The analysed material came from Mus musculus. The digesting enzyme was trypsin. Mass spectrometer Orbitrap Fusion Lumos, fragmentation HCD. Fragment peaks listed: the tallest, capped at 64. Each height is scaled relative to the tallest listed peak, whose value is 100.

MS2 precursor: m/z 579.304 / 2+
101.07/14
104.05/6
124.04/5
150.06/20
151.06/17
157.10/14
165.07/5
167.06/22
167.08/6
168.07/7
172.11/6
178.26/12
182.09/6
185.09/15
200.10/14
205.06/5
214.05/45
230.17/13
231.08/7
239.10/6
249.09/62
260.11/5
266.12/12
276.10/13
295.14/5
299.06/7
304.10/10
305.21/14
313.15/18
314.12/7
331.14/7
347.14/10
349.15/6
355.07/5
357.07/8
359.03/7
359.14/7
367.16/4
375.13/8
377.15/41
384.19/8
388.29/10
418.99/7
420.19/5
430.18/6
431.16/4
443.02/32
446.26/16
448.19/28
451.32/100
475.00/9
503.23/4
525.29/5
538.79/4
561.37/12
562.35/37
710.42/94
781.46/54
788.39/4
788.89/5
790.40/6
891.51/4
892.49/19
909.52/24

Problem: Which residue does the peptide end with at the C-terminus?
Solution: Lysine, i.e. K.

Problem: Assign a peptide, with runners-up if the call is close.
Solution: TM(ox)QAMQK(tmtpro) (prob. 0.95)

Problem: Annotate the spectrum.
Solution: 101.07 [Imm-Q], 104.05 [Imm-M], 172.11 [internal QA-CO], 185.09 [b2-CH4SO], 200.10 [internal QA], 231.08 [b2-H2O], 249.09 [b2], 260.11 [internal MQ], 276.10 [internal M(ox)Q], 305.21 [intact tag], 313.15 [b3-CH4SO], 331.14 [internal QAM], 347.14 [internal M(ox)QA], 349.15 [a3], 359.14 [b3-H2O], 377.15 [b3], 384.19 [b4-CH4SO], 420.19 [a4], 430.18 [b4-H2O], 431.16 [b4-NH3], 448.19 [b4], 451.32 [y1], 561.37 [y2-H2O], 562.35 [y2-NH3], 710.42 [y3], 781.46 [y4], 892.49 [y5-NH3], 909.52 [y5]